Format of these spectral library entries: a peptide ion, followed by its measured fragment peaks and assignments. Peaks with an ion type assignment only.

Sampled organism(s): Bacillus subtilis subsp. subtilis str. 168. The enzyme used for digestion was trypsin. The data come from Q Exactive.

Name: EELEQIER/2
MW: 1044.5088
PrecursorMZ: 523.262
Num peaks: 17
102.056 28 a(1)
158.093 9 y(1)-NH3
175.119 94 y(1)
215.140 19 int EL-CO
231.098 58 a(2)
241.083 30 b(2)-H2O
243.135 37 int EL
259.093 49 b(2)
304.162 55 y(2)
354.166 27 b(3)-H2O
371.194 11 int LEQ
417.246 56 y(3)
527.291 13 y(4)-H2O
545.306 100 y(4)
656.336 17 y(5)-H2O
674.347 92 y(5)
787.433 83 y(6)
Confidence: 99%